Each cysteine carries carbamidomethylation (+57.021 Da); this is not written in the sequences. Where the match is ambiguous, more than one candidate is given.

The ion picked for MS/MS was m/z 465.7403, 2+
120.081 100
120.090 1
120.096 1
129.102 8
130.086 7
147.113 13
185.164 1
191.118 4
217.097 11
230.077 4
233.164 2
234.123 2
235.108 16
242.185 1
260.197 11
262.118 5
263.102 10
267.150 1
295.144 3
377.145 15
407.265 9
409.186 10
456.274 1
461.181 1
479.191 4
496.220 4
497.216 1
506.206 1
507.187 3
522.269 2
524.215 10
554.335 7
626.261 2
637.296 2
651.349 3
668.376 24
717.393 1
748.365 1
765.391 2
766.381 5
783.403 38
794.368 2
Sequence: FDNFFIK - secure, 99%
Calculated monoisotopic mass: 929.4647 Da
Precursor mass error: +1.4 ppm
Explained intensity: 89%
Precursor neutral mass: 929.466 Da
Cleavage: one end was not made by the enzyme
Order not shown by the fragments: none
Peaks accounted for:
120.081 immonium F
129.102 y1-H2O
130.086 y1-NH3
147.113 y1
230.077 DN internal
234.123 NF-CO internal
235.108 a2
242.185 y2-H2O
260.197 y2
262.118 NF internal
263.102 b2
267.150 FF-CO internal
295.144 FF internal
377.145 b3
407.265 y3
409.186 NFF internal
496.220 a4
497.216 a4 13C
506.206 b4-H2O
507.187 b4-NH3
522.269 NFFI internal
524.215 b4
554.335 y4
651.349 y5-NH3
668.376 y5
765.391 y6-H2O
783.403 y6

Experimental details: Experimental condition: run type: standard; material: synthetic tryptic peptide pool. Instrument = Orbitrap Fusion ETD; fragmentation = HCD. The sample consists of synthetic peptides.